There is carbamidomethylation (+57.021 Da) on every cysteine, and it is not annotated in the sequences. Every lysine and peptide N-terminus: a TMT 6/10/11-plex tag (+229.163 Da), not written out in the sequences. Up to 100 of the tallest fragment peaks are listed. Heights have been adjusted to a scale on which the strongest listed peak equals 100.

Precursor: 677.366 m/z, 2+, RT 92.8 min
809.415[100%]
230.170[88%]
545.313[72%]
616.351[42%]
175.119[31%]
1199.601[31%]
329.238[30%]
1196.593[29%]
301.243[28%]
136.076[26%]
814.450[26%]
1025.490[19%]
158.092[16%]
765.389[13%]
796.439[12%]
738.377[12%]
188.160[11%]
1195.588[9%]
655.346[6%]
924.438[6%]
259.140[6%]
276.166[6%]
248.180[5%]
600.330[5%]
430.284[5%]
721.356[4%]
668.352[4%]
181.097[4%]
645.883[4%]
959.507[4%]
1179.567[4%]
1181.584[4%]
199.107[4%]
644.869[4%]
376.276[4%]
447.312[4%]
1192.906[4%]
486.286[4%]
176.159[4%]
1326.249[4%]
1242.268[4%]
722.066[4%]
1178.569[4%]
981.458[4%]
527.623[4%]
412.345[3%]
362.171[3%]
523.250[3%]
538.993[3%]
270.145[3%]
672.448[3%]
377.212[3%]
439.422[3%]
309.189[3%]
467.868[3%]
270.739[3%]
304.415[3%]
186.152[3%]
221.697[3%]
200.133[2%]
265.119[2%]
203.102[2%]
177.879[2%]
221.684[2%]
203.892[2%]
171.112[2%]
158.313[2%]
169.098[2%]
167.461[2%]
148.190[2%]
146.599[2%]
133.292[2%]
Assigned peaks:
175.119: y1
276.166: y2
377.212: y3
738.377: y6
809.415: y7
924.438: y8
1025.490: y9
329.238: b1
430.284: b2
545.313: b3
616.351: b4
814.450: b6
158.092: y1-NH3
259.140: y2-NH3
523.250: y4-NH3
721.356: y6-NH3
796.439: b6-H2O
959.507: b7-H2O
301.243: a1
668.352: precursor-H2O 2+
169.098: internal-AP
171.112: internal-PT-CO
181.097: internal-PT-H2O
199.107: internal-PT
203.102: internal-TT
265.119: internal-TY
270.145: internal-APT
362.171: internal-PTY
136.076: Imm-Y
230.170: whole tag
Rank 1: VTDAPTYTTR
Estimated confidence: 99%
Could also be: nothing close
Modified residues: only the fixed ones
Monoisotopic mass: 1352.7139 Da
Explained intensity: 73%
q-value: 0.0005
Protein: CDKN2A-interacting protein (CDKN2AIP, Q9NXV6)
Precursor neutral mass: 1352.717 Da

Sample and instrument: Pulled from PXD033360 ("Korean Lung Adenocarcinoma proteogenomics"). Taxonomy: Homo sapiens. The sample: material: lung tissue; clinical group: never-smoker lung adenocarcinoma without EGFR or ALK alteration; extract: tryptic peptides, high-pH reversed-phase fraction, global proteome; fraction: 6. Enzymatic digestion was performed using trypsin. Measured on Q Exactive (HCD).